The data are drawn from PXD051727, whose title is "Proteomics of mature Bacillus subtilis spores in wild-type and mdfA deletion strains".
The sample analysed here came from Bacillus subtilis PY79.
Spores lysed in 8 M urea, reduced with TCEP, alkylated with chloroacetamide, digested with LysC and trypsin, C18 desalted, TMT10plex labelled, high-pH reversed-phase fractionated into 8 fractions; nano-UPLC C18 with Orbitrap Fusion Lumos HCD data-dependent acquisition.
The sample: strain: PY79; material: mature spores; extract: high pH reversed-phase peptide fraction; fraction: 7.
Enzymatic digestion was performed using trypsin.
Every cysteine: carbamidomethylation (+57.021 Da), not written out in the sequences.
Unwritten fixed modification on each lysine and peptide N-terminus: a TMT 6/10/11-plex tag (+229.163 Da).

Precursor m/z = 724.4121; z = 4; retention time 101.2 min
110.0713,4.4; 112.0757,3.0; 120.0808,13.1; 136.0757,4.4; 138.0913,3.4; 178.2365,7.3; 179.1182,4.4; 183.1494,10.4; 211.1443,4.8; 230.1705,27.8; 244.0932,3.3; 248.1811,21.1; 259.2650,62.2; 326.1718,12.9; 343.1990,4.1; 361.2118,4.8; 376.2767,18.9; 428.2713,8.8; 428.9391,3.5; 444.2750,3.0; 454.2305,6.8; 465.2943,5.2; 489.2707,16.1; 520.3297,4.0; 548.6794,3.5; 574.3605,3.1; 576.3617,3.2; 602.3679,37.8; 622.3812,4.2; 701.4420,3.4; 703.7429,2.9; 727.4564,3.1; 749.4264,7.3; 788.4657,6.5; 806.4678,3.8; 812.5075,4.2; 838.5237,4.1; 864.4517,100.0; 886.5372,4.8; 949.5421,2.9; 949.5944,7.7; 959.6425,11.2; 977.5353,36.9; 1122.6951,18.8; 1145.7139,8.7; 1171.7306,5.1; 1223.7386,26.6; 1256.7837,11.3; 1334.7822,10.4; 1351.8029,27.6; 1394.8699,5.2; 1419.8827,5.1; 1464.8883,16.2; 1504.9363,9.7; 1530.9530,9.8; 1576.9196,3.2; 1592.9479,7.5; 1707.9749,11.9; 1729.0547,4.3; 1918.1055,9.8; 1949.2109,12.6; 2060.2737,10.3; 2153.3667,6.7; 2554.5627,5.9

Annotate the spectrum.
376.2767 y1
602.3679 y3
1122.6951 y5
1223.7386 y6
1351.8029 y7
1464.8883 y8
1592.9479 y9
1707.9749 y10
1918.1055 y12
361.2118 b1
489.2707 b2
749.4264 b4
864.4517 b5
977.5353 b6
1334.7822 y7-NH3
788.4657 y9-NH3 2+
574.3605 a3
949.5421 a6
183.1494 internal LP-CO
211.1443 internal LP
244.0932 internal DQ
326.1718 internal DLP
343.1990 internal LQT
454.2305 internal PLDQ
622.3812 internal TYK
120.0808 imm F
136.0757 imm Y
230.1705 whole tag

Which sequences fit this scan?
{"MQLFDLPLDQLQTYKPEK": "99%"}

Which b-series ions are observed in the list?
b1, b2, b4, b5 and b6.

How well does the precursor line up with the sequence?
Expected m/z 724.4131; deviation -1.3 ppm.